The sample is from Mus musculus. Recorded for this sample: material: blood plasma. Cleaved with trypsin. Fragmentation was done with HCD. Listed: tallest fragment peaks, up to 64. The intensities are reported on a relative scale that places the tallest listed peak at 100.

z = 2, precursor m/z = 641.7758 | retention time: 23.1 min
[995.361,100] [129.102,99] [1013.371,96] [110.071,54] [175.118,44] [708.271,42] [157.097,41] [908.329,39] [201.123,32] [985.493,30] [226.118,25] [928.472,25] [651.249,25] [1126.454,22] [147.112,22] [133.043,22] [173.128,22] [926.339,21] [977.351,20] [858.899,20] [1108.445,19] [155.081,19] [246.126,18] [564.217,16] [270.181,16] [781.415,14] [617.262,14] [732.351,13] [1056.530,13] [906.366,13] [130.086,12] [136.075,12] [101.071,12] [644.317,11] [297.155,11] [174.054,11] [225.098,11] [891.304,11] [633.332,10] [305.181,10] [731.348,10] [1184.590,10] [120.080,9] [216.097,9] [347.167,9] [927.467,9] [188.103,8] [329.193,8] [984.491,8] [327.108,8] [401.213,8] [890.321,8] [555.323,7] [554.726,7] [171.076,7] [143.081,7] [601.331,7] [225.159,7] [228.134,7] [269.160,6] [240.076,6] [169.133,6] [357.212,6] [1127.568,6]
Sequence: GVISW(diox)GSGC(cam)GDR 90%
Modified residues: dioxidation on W5 and carbamidomethylation on C9
Monoisotopic mass: 1281.5408 Da
Precursor error: -2.9 ppm
Explained intensity: 53%
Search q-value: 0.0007
Protein: Coagulation factor XII (F12, Q80YC5)
Protein positions: 564-575
Precursor neutral mass: 1281.537 Da
Order not shown by the fragments: G1-V2, G8-C9, G10-D11
Identified fragments:
[995.361,100] [y9-18] [129.102,99] [a2] [1013.371,96] [y9] [110.071,54] [n/a] [175.118,44] [y1] [708.271,42] [y7] [157.097,41] [b2] [908.329,39] [y8-18] [201.123,32] [int(IS)] [985.493,30] [n/a] [226.118,25] [n/a] [928.472,25] [n/a] [651.249,25] [y6] [1126.454,22] [y10] [147.112,22] [n/a] [133.043,22] [C(cam) immonium] [173.128,22] [int(IS-28)] [926.339,21] [y8] [977.351,20] [n/a] [858.899,20] [n/a] [1108.445,19] [n/a] [155.081,19] [n/a] [246.126,18] [n/a] [564.217,16] [y5] [270.181,16] [b3] [781.415,14] [n/a] [617.262,14] [n/a] [732.351,13] [n/a] [1056.530,13] [n/a] [906.366,13] [n/a] [130.086,12] [n/a] [136.075,12] [n/a] [101.071,12] [n/a] [644.317,11] [n/a] [297.155,11] [n/a] [174.054,11] [n/a] [225.098,11] [n/a] [891.304,11] [n/a] [633.332,10] [n/a] [305.181,10] [n/a] [731.348,10] [n/a] [1184.590,10] [n/a] [120.080,9] [n/a] [216.097,9] [n/a] [347.167,9] [y3] [927.467,9] [n/a] [188.103,8] [n/a] [329.193,8] [n/a] [984.491,8] [n/a] [327.108,8] [n/a] [401.213,8] [n/a] [890.321,8] [n/a] [555.323,7] [n/a] [554.726,7] [y10-18^2] [171.076,7] [n/a] [143.081,7] [n/a] [601.331,7] [n/a] [225.159,7] [n/a] [228.134,7] [n/a] [269.160,6] [n/a] [240.076,6] [n/a] [169.133,6] [n/a] [357.212,6] [b4] [1127.568,6] [n/a]